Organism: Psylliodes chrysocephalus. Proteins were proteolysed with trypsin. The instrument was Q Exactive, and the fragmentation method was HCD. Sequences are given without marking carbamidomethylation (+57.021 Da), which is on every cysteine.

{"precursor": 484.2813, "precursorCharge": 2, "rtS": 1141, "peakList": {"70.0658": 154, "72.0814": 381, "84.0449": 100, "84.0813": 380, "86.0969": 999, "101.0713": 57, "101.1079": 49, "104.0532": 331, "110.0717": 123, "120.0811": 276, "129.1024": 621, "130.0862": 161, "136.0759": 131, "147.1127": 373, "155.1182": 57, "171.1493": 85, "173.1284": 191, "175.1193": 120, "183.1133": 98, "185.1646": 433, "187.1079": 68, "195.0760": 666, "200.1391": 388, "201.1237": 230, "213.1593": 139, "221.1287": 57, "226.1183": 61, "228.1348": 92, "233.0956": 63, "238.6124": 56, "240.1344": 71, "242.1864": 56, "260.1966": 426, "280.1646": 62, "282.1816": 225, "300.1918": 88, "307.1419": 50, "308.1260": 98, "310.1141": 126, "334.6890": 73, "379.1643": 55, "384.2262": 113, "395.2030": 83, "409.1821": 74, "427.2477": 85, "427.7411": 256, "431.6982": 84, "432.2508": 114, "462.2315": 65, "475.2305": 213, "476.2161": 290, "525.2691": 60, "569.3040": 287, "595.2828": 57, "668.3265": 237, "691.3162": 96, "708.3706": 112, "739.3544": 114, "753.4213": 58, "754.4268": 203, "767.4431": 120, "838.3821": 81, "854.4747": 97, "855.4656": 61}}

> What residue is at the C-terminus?
K = lysine.

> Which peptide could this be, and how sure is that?
LSVVHGDLK (99%)

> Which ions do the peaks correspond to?
Imm-V 72.08; Imm-K-17 84.08; Imm-L/I 86.10; Imm-K 101.11; Imm-H 110.07; y1-18 129.10; y1-17 130.09; y1 147.11; a2 173.13; b2-18 183.11; b2 201.12; y2-18 242.19; y2 260.20; b3-18 282.18; b3 300.19; internal HGD 310.11; y6^2 334.69; y7^2 384.23; internal VHGD 409.18; y8^2 427.74; y4 432.25; y5 569.30; b7 708.37; y7 767.44; y8 854.47

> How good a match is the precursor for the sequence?
The error is -1.8 ppm relative to the theoretical m/z of 484.2822.

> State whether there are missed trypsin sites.
There are none.

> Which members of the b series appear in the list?
b2, b3 and b7.

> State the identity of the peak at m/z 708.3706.
What appears at m/z 708.3706 is b7, namely the first 7 residues (LSVVHGD), charge 1+.